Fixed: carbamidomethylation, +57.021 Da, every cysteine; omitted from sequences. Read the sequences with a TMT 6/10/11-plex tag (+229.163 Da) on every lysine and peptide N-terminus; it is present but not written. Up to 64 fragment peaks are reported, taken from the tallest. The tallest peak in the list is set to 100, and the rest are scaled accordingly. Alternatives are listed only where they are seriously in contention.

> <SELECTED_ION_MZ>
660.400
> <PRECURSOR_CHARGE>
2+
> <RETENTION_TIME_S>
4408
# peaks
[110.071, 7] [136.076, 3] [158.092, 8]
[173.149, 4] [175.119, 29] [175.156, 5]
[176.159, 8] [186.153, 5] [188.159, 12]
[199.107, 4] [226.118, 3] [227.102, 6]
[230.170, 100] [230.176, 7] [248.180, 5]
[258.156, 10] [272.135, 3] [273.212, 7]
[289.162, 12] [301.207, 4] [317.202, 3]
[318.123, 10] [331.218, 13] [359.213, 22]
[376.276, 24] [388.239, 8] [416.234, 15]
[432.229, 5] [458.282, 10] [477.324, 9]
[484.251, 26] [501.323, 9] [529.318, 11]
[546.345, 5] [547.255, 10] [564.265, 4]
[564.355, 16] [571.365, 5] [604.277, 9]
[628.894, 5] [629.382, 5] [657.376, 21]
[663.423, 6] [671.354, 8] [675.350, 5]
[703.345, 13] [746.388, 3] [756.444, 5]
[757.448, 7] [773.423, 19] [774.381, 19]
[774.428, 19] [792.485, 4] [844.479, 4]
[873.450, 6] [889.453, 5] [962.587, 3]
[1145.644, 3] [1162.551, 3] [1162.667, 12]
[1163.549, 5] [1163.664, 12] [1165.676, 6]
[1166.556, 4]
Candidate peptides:
* EGLQVSTK | 0.99
PTMs: only the fixed ones; Molecular formula: C52[13C]8H104N12[15N]2O18; Monoisotopic mass: 1318.7862 Da; Matched intensity: 41%; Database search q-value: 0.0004; Precursor neutral mass: 1318.785 Da; Order not shown by the fragments: none
What each peak is: 230.17 [tag ion], 331.22 [a1], 359.21 [b1], 376.28 [y1], 388.24 [a2], 416.23 [b2], 477.32 [y2], 501.32 [a3], 529.32 [b3], 546.35 [y3-18], 564.36 [y3], 629.38 [a4], 657.38 [b4], 663.42 [y4], 756.44 [b5]

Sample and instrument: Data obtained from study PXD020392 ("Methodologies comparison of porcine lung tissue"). Sample: Sus scrofa domesticus. The sample: material: lung tissue; tmt mix: control and hydrogen sulfide inhalation lung samples; fraction: fraction 4. Cleavage enzyme: trypsin. Spectra were recorded on Orbitrap Fusion Lumos using HCD fragmentation.